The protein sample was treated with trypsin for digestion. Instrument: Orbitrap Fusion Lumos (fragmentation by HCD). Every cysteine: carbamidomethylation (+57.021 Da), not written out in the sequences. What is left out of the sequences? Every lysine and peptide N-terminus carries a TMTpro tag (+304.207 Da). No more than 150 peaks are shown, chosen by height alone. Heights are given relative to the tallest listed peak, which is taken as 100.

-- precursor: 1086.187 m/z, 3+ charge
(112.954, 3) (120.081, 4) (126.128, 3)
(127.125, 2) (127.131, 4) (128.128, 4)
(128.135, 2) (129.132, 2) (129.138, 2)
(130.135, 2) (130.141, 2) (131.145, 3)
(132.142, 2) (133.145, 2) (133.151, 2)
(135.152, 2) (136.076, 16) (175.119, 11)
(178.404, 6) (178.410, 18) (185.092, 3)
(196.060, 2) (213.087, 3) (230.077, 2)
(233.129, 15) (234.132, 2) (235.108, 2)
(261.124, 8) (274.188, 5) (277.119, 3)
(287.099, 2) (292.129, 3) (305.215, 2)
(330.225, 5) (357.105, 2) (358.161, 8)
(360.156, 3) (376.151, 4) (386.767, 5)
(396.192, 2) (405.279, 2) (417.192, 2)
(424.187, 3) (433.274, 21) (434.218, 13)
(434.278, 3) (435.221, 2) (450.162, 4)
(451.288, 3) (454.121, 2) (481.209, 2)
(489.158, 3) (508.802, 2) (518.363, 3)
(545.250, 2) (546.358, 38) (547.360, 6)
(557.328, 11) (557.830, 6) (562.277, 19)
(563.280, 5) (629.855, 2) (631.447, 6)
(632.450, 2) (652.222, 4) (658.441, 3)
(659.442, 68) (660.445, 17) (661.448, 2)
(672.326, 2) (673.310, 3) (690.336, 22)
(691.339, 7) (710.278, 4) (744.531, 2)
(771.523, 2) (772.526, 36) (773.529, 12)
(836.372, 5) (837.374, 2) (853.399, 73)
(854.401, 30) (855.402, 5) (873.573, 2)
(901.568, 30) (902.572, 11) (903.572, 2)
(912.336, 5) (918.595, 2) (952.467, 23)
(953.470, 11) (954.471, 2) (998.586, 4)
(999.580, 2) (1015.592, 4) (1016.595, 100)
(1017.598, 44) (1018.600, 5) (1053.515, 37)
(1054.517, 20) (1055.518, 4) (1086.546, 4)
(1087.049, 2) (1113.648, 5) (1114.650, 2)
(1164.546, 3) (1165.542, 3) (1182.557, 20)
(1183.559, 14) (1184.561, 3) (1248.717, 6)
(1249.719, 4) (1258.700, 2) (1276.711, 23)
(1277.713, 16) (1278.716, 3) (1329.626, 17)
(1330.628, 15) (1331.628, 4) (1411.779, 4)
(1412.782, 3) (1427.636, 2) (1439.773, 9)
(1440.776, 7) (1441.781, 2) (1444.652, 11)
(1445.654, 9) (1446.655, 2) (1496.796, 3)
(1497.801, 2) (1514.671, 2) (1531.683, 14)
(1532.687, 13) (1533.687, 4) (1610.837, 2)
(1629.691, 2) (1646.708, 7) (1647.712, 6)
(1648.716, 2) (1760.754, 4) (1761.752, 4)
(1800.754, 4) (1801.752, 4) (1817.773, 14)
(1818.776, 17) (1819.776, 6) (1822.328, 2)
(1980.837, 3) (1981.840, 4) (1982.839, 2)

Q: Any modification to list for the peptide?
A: Negative.

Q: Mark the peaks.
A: 175.119 y1 +R | 274.188 y2 +V | 434.218 y3 +C | 562.277 y4 +Q | 690.336 y5 +Q | 853.399 y6 +Y | 952.467 y7 +V | 1053.515 y8 +T | 1182.557 y9 +E | 1329.626 y10 +F | 1444.652 y11 +D | 1531.683 y12 +S | 1646.708 y13 +D | 1760.754 y14 +N | 1817.773 y15 +G | 1980.837 y16 +Y | 433.274 b1 +Q | 546.358 b2 +L | 659.442 b3 +I | 772.526 b4 +I | 901.568 b5 +E | 1016.595 b6 +D | 1113.648 b7 +P | 1276.711 b8 +Y | 1439.773 b9 +Y | 1496.796 b10 +G | 1610.837 b11 +N | 417.192 y3-NH3 | 545.250 y4-NH3 | 673.310 y5-NH3 | 836.372 y6-NH3 | 1164.546 y9-H2O | 1165.542 y9-NH3 | 1427.636 y11-NH3 | 1514.671 y12-NH3 | 1629.691 y13-NH3 | 1800.754 y15-NH3 | 998.586 b6-H2O | 1258.700 b8-H2O | 405.279 a1 | 518.363 a2 | 631.447 a3 | 744.531 a4 | 873.573 a5 | 1248.717 a8 | 1411.779 a9 | 185.092 int. DP-CO | 213.087 int. DP | 230.077 int. ND | 233.129 int. PY-CO | 261.124 int. PY | 277.119 int. FE | 287.099 int. GND | 292.129 int. YQ | 358.161 int. IED | 376.151 int. DPY | 424.187 int. PYY | 450.162 int. YGND | 481.209 int. PYYG | 710.278 int. PYYGND | 120.081 imm. F | 136.076 imm. Y | 305.215 tag ion | 126.128 reporter ion | 127.125 reporter ion | 127.131 reporter ion | 128.128 reporter ion | 128.135 reporter ion | 129.132 reporter ion | 129.138 reporter ion | 130.135 reporter ion | 130.141 reporter ion | 131.145 reporter ion | 132.142 reporter ion | 133.145 reporter ion | 133.151 reporter ion | 135.152 reporter ion | 234.132 int. PY-CO iso1 | 434.278 b1 iso1 | 435.221 y3 iso1 | 547.360 b2 iso1 | 563.280 y4 iso1 | 632.450 a3 iso1 | 660.445 b3 iso1 | 661.448 b3 iso2 | 691.339 y5 iso1 | 773.529 b4 iso1 | 837.374 y6-NH3 iso1 | 854.401 y6 iso1 | 855.402 y6 iso2 | 902.572 b5 iso1 | 903.572 b5 iso2 | 953.470 y7 iso1 | 954.471 y7 iso2 | 1017.598 b6 iso1 | 1018.600 b6 iso2 | 1054.517 y8 iso1 | 1055.518 y8 iso2 | 1114.650 b7 iso1 | 1183.559 y9 iso1 | 1184.561 y9 iso2 | 1249.719 a8 iso1 | 1277.713 b8 iso1 | 1278.716 b8 iso2 | 1330.628 y10 iso1 | 1331.628 y10 iso2 | 1412.782 a9 iso1 | 1440.776 b9 iso1 | 1441.781 b9 iso2 | 1445.654 y11 iso1 | 1446.655 y11 iso2 | 1497.801 b10 iso1 | 1532.687 y12 iso1 | 1533.687 y12 iso2 | 1647.712 y13 iso1 | 1648.716 y13 iso2 | 1761.752 y14 iso1 | 1801.752 y15-NH3 iso1 | 1818.776 y15 iso1 | 1819.776 y15 iso2 | 1981.840 y16 iso1 | 1982.839 y16 iso2

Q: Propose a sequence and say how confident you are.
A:
  QLIIEDPYYGNDSDFETVYQQCVR, 0.99

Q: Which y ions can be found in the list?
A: y1, y2, y3, y4, y5, y6, y7, y8, y9, y10, y11, y12, y13, y14, y15 and y16.